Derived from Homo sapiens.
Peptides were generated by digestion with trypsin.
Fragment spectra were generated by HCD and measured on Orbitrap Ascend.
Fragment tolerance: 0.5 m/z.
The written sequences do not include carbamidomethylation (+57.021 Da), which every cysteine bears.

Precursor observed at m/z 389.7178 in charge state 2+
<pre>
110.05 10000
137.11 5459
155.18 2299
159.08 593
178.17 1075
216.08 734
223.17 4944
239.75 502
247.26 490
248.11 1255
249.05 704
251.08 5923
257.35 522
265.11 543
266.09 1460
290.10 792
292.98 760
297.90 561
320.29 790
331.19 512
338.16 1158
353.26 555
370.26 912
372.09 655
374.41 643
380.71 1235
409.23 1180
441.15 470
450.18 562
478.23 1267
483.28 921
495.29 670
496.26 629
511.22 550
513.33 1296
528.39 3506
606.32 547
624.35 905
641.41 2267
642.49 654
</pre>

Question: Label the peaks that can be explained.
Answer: y1 = 155.18; y3 = 370.26; y5 = 528.39; y6 = 641.41; b2 = 251.08; b3 = 338.16; b4 = 409.23; b5 = 496.26; b6 = 624.35; y1-H2O = 137.11; y3-NH3 = 353.26; y5-NH3 = 511.22; b3-H2O = 320.29; b5-H2O = 478.23; b6-H2O = 606.32; a2 = 223.17; precursor-H2O^2 = 380.71; y6+i = 642.49

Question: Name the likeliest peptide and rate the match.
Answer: HLSASQK[+8.0142]
Match confidence: 99%

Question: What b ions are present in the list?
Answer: b2, b3, b4, b5 and b6.

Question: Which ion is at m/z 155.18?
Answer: At m/z 155.18: y1, corresponding to the last residue (K), charge 1+.

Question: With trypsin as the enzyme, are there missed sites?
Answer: Missed cleavages: none.